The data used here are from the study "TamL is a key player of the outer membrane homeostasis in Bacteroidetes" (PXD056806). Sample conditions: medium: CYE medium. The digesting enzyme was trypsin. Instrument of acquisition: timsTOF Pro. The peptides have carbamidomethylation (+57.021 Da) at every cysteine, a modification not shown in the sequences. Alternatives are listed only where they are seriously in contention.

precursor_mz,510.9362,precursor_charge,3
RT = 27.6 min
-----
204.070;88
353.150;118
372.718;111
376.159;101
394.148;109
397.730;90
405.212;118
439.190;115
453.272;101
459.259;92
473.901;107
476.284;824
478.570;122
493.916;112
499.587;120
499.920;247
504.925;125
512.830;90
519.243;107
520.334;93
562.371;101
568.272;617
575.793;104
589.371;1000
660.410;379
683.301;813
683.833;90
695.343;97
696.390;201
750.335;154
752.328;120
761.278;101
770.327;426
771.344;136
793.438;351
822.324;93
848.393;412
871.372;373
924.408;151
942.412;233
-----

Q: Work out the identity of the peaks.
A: b7-NH3^2 at 372.718, y4 at 405.212, b4-NH3 at 459.259, b4 at 476.284, precursor-H2O^3 at 504.925, y10-H2O^2 at 519.243, y5 at 568.272, b5 at 589.371, b6 at 660.410, y6 at 683.301, b13-H2O^2 at 683.833, y7-H2O at 752.328, y7 at 770.327, y8 at 871.372, y9-H2O at 924.408, y9 at 942.412

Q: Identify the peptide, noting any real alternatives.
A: KAIYIATSDYNSGK (90%)

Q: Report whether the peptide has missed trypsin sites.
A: After K1; 1 in total.

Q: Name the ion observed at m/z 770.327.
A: The signal at m/z 770.327 corresponds to y7, namely the last 7 residues (SDYNSGK), charge 1+.

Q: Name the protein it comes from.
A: Phosphate acetyltransferase (SAMN05444388_10446, A0A1M5M4L0), residues 3 to 16.

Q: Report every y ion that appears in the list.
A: y4, y5, y6, y7, y8 and y9.